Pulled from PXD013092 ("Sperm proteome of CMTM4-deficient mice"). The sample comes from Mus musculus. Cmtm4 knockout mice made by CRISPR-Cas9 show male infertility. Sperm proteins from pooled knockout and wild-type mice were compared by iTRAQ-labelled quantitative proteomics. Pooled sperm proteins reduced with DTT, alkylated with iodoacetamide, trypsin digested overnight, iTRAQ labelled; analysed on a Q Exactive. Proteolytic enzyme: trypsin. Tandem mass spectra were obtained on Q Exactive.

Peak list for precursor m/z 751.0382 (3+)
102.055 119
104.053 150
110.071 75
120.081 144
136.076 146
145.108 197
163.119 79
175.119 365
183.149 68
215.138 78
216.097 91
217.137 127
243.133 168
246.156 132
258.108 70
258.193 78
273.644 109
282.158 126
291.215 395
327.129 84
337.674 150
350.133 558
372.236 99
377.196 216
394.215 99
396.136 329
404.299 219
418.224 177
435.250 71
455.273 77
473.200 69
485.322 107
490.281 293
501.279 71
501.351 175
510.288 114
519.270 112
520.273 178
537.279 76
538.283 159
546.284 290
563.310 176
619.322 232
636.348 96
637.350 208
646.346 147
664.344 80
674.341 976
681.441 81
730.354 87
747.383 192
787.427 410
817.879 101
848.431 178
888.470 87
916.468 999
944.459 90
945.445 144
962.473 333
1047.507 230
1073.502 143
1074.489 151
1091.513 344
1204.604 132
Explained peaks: y1 175.119 | y2 246.156 | y3 377.196 | y4 490.281 | y5 619.322 | y6 747.383 | y7 848.431 | y8 962.473 | y9 1091.513 | y10 1204.604 | b1 258.193 | b2 418.224 | b3 546.284 | b4 674.341 | b5 787.427 | b6 916.468 | b7 1047.507 | y6-NH3 730.354 | y8-H2O 944.459 | y8-NH3 945.445 | y9-H2O 1073.502 | y9-NH3 1074.489 | a4 646.346 | a6 888.470 | LE-CO internal 215.138 | NT internal 216.097 | LE internal 243.133 | QE internal 258.108 | ENTQ internal 473.200 | imm. E 102.055 | imm. M 104.053 | whole tag 145.108
Top hit: (+144.10)-LC(+57.02)QQLEMLENTQEIMAR (near certain, 99%)
Modified residues: an iTRAQ 4-plex tag on the N-terminus and carbamidomethylation on C2
Elemental formula: C90[13C]3H159N26[15N]O31S3
Theoretical neutral mass: 2250.0928 Da
Backbone bonds with an ion: 16 of 16
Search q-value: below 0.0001
Source protein: Cilia- and flagella-associated protein 157 (Cfap157, Q0VFX2)
Protein positions: 264-280
Organism: Mus musculus
Order taken from the database: none